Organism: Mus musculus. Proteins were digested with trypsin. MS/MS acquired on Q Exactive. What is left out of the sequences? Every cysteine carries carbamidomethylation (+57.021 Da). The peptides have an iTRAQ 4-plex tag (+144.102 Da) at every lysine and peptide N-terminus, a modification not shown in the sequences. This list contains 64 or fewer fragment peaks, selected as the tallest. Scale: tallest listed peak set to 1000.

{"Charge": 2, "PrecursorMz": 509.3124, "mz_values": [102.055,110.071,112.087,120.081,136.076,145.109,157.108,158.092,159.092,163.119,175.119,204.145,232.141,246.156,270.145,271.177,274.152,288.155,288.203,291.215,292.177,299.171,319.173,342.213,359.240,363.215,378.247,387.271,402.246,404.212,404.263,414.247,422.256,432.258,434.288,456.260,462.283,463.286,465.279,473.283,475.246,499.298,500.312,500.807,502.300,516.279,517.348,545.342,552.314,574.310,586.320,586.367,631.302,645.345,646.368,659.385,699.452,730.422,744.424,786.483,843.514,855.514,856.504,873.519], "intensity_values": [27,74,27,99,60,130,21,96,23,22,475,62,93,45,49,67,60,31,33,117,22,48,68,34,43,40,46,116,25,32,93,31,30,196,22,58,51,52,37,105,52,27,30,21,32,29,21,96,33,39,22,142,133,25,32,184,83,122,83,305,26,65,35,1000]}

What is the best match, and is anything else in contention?
1. SSLINALR (prob. 99%)

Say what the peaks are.
175.119 = y1 | 786.483 = y7 | 432.258 = b3 | 659.385 = b5 | 586.367 = y5 | 145.109 = intact tag | 730.422 = b6 | 473.283 = y4 | 545.342 = b4 | 158.092 = y1-NH3 | 404.263 = a3 | 232.141 = b1 | 699.452 = y6 | 319.173 = b2 | 271.177 = y2-NH3 | 204.145 = a1 | 456.260 = y4-NH3 | 299.171 = int(INA) | 359.240 = y3 | 342.213 = y3-NH3 | 288.203 = y2 | 414.247 = b3-H2O | 500.312 = precursor-H2O^2 | 112.087 = immonium R-NH3 | 843.514 = b7 | 157.108 = y1-H2O | 517.348 = a4